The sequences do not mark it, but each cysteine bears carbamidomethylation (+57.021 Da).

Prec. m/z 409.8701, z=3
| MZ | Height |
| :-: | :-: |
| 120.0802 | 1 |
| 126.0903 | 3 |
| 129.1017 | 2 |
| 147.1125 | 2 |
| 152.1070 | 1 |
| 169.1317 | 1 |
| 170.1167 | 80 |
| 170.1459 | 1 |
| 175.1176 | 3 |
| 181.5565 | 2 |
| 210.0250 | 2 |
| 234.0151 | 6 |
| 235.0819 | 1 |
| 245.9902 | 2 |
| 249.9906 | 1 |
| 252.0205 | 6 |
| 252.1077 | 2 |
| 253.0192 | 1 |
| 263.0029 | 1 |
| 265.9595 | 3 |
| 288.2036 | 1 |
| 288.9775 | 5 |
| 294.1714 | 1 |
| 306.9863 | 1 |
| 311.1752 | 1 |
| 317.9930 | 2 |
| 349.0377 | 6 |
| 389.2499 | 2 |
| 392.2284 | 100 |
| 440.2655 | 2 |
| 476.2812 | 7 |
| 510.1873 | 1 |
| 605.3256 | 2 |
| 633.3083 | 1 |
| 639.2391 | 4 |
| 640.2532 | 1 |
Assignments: 175.1176 [y1 +R], 288.2036 [y2 +L], 389.2499 [y3 +T], 476.2812 [y4 +S], 252.1077 [b2 +NH], 510.1873 [b4 +EE], 639.2391 [b5 +E], 235.0819 [b2-NH3]
Candidate: NHEEEISTLR, fairly high, 90%
Modifications: none | Theoretical neutral mass: 1226.5891 Da | Precursor error: -0.5 ppm | Bond coverage: 7 of 9 | Protein match: Keratin, type I cytoskeletal 19 (KRT19, P08727) | Observed mass: 1226.588 Da | Order not shown by the fragments: N1-H2

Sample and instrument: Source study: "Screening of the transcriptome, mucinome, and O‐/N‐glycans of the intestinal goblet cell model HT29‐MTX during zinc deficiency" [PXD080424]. The analysed material came from Homo sapiens. Protease used: trypsin. How were the spectra acquired? On Orbitrap Eclipse, using HCD.